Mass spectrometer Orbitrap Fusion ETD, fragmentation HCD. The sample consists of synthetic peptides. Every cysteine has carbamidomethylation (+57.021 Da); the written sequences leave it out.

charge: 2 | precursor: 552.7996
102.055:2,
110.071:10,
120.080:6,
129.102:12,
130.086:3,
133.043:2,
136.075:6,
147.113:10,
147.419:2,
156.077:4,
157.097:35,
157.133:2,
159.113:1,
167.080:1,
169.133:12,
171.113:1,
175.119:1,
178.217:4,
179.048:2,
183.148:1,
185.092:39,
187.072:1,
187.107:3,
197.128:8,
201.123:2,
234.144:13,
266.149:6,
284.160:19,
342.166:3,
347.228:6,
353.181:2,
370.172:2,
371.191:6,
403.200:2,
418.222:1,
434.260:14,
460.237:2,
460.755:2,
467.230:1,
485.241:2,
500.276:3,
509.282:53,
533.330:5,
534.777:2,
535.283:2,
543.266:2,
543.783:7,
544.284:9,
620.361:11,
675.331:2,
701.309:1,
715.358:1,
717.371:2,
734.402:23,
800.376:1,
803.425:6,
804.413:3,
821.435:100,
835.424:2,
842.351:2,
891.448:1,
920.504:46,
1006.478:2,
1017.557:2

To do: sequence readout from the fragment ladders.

The 2+ precursor at m/z 552.7996 corresponds to a neutral mass of 1103.585 Da.

Beginning at water plus a proton (19.018), read the y ions from the C-terminus:
y1 147.113: +128.095 = K
y2 234.144: +87.031 = S
y3 347.228: +113.084 = L/I
y4 434.260: +87.032 = S
y5 533.330: +99.070 = V
y6 620.361: +87.031 = S
y7 734.402: +114.041 = N
y8 821.435: +87.033 = S
y9 920.504: +99.069 = V
y10 1017.557: +97.053 = P
How far from the last y ion to MH+? 87.03 = S

Series: b; read from: N-terminus; start: a proton (1.007):
b2 185.092: +184.085 = a gap consistent with P + S
b3 284.160: +99.068 = V
b4 371.191: +87.031 = S

The matched peptide is SPVSNSVSLSK, calculated mass 1103.582 Da. Telling L from I takes more than these masses.

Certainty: near certain
Ion assignments:
* 129.102 = y1-H2O
* 130.086 = y1-NH3
* 147.113 = y1
* 157.097 = a2
* 159.113 = int(VS-CO)
* 167.080 = b2-H2O
* 169.133 = int(PV-CO)
* 185.092 = b2
* 187.107 = int(VS)
* 197.128 = int(PV)
* 201.123 = int(SL)
* 234.144 = y2
* 266.149 = b3-H2O
* 284.160 = b3
* 347.228 = y3
* 353.181 = b4-H2O
* 371.191 = b4
* 434.260 = y4
* 460.755 = y9(2+)
* 485.241 = int(PVSNS)
* 500.276 = y10-H2O(2+)
* 509.282 = y10(2+)
* 533.330 = y5
* 544.284 = p-NH3(2+)
* 620.361 = y6
* 717.371 = y7-NH3
* 734.402 = y7
* 803.425 = y8-H2O
* 804.413 = y8-NH3
* 821.435 = y8
* 920.504 = y9
* 1017.557 = y10